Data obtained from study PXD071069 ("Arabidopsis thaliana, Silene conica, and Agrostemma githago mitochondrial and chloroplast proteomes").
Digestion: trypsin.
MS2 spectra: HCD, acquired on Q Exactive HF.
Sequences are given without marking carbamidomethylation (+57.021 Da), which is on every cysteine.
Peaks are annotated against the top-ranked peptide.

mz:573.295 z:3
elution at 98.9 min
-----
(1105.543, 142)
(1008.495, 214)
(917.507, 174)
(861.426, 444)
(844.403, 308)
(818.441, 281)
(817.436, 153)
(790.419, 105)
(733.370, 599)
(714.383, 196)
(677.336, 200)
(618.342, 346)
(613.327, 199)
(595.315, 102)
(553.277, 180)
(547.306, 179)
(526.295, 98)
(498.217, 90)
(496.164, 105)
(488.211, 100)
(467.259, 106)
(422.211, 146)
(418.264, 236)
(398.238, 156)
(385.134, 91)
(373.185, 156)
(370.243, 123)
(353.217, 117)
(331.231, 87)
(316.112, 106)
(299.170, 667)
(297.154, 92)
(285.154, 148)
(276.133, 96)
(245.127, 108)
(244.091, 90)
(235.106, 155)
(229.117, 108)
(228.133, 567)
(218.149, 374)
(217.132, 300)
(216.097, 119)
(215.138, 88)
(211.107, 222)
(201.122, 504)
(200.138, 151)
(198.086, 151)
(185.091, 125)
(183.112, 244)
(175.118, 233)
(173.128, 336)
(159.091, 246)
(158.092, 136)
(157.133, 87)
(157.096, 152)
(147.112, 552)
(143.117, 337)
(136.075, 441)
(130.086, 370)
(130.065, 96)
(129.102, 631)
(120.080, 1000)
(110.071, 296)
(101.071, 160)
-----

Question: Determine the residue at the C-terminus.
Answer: Lysine (K).

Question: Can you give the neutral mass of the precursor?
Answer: Evaluating 3 × (m/z − 1.00728) gives 1716.863 Da.

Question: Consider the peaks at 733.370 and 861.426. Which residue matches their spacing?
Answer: It works out to 128.056, which fits glutamine (Q) (residue mass 128.059).

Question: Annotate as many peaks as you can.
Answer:
  101.07 immonium Q
  120.08 immonium F
  129.10 y1-18
  130.09 y1-17
  147.11 y1
  157.10 int SP-28
  185.09 int SP
  198.09 int QS-18
  200.14 a2
  201.12 y2-17
  211.11 b2-17
  216.10 int QS
  217.13 int PF-28
  218.15 y2
  228.13 b2
  244.09 int QD
  245.13 int PF
  276.13 int FQ
  285.15 int NAV
  299.17 b3
  316.11 int DAE
  331.23 y3
  370.24 a4
  373.19 int PFQ
  398.24 b4
  418.26 y4
  422.21 y8-18^2
  488.21 int PFQD
  526.30 b5
  547.31 y5
  553.28 y10^2
  595.32 b6-18
  613.33 b6
  618.34 y6
  733.37 y7
  844.40 y8-17
  861.43 y8
  1008.50 y9
  1105.54 y10

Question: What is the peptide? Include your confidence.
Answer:
* LNAVQSPFQDAESIAK (0.99)

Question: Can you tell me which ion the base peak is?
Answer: Ion: immonium F. m/z: 120.080. Corresponds to the immonium ion of phenylalanine.